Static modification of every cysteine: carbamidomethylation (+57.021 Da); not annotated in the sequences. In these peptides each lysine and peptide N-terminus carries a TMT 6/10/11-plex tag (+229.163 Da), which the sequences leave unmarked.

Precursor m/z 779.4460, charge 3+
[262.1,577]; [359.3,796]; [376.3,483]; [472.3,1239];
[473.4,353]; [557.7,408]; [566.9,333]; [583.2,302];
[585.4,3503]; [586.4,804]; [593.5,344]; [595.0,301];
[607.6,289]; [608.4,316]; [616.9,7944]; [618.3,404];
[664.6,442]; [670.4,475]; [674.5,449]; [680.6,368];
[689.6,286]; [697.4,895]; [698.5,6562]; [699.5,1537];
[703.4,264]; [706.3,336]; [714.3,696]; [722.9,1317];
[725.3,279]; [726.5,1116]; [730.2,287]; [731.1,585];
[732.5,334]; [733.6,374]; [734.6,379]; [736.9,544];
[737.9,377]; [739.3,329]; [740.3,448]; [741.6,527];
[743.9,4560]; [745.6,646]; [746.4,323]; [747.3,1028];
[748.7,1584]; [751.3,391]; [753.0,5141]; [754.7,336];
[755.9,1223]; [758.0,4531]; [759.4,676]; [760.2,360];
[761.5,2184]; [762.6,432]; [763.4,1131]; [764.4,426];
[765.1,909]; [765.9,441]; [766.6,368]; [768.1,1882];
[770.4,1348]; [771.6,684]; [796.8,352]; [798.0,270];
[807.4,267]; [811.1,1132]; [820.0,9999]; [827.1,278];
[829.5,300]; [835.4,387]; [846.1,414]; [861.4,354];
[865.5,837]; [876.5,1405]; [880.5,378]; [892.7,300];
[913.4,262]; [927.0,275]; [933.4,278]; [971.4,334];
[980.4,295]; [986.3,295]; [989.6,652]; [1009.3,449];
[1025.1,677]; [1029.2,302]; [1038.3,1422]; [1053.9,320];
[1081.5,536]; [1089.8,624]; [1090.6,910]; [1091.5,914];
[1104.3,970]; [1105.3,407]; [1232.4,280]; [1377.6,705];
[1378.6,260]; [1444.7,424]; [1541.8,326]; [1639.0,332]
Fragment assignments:
- 262.1: y2
- 359.3: b1
- 472.3: b2
- 473.4: b2 M+1
- 585.4: b3
- 586.4: b3 M+1
- 616.9: y9²⁺
- 674.5: y10²⁺
- 698.5: b4
- 699.5: b4 M+1
- 722.9: y11²⁺
- 811.1: y13-H2O²⁺
- 820.0: y13²⁺
- 876.5: y14²⁺
- 892.7: b6
- 1038.3: b15²⁺
- 1444.7: y11
- 1541.8: y12
- 1639.0: y13
Top candidate: ELLLPPPDTKPGQTESR (prob. 0.99)
Modified residues: only the fixed ones
Mass error: +0.4 ppm
Share of listed intensity explained: 42%
Protein: F-box/LRR-repeat protein 19 (FBXL19, Q6PCT2)
Protein's organism: Homo sapiens
Residues the ladder does not order: T9-E15, S16-R17

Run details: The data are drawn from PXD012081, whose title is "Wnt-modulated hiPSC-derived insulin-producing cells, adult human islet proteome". The sample analysed here came from Homo sapiens. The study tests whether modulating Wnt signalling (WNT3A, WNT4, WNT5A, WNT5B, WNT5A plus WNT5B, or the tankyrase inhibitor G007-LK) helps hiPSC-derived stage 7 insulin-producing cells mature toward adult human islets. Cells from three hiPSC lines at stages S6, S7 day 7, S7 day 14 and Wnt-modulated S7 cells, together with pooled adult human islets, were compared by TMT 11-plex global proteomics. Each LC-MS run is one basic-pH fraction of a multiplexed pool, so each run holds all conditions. Conditions of this sample: run type: fraction series; material: hiPSC-derived pancreatic endocrine cells and adult pancreatic islets (mixed in TMT pool); extract: basic pH reversed-phase peptide fraction. The proteins underwent trypsin digestion. Which instrument and fragmentation? Orbitrap Fusion and CID. The fragment scans are low resolution (about ±0.5 m/z).